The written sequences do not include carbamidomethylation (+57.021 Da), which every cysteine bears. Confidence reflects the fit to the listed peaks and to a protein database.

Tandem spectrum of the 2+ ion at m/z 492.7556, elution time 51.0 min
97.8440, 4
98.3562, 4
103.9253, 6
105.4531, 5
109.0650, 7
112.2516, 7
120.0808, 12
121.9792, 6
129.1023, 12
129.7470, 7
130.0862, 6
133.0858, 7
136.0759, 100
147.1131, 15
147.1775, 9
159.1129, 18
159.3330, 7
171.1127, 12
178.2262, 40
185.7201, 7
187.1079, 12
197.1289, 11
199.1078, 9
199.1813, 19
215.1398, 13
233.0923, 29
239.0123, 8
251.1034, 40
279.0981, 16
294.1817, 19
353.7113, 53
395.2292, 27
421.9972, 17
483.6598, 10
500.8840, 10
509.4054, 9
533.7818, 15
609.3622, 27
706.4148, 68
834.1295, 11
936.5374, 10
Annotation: y1 = 147.11 | y2 = 294.18 | y3 = 395.23 | y5 = 609.36 | y6 = 706.41 | y6^2 = 353.71 | b2 = 279.10 | y1-18 = 129.10 | y1-17 = 130.09 | a2 = 251.10 | int(PT-28) = 171.11 | int(TL-18) = 197.13 | int(PT) = 199.11 | int(TL) = 215.14 | imm F = 120.08 | imm Y = 136.08
Top hit: YDPTLTFK
Estimated confidence: 99%
PTMs: none | Theoretical neutral mass: 983.4964 Da | Explained intensity: 60% | Bond coverage: 5 of 7 | Protein's organism: Plasmodium berghei

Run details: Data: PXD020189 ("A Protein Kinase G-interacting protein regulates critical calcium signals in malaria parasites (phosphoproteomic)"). Sample species: Plasmodium berghei ANKA. Sample details: strain: ANKA. Peptides were produced with trypsin as the protease. Which instrument? Orbitrap Fusion Lumos.